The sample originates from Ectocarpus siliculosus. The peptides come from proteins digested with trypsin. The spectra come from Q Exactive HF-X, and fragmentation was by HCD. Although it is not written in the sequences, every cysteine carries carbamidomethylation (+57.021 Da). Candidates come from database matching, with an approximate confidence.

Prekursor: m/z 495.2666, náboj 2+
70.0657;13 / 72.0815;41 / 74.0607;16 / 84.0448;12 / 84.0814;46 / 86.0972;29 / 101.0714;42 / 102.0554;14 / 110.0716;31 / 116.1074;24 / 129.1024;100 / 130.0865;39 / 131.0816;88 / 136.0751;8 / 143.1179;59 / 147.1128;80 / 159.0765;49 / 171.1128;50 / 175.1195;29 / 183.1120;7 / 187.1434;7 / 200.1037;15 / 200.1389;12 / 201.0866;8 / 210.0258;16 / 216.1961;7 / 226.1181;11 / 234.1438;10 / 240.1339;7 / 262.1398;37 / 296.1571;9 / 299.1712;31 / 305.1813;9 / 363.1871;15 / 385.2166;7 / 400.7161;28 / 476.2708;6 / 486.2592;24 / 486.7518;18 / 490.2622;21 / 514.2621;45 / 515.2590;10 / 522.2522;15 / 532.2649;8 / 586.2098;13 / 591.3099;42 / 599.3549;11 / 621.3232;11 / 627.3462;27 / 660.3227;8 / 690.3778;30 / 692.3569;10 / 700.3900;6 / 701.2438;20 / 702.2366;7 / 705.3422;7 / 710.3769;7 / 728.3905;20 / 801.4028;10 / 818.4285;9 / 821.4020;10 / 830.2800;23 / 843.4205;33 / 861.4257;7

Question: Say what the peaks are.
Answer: 72.0815 -> imm(V); 74.0607 -> imm(T); 84.0448 -> imm(E-H2O); 84.0814 -> imm(K-NH3); 86.0972 -> imm(L/I); 102.0554 -> imm(E); 129.1024 -> y1-H2O; 130.0865 -> y1-NH3; 147.1128 -> y1; 262.1398 -> y2; 363.1871 -> y3; 385.2166 -> b3; 476.2708 -> y4; 486.2592 -> p-H2O++; 486.7518 -> p-NH3++; 514.2621 -> b4; 599.3549 -> a5; 627.3462 -> b5; 710.3769 -> b6-H2O; 728.3905 -> b6; 843.4205 -> b7

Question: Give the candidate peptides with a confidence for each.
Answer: RVEEITDK, probability 98%
Apparently also in the isolation window: VAQVTGGAASK [z=2] - 171.1128 -> b2; 234.1438 -> y2; 299.1712 -> b3; 305.1813 -> y3; 490.2622 -> y6; 591.3099 -> y7; 690.3778 -> y8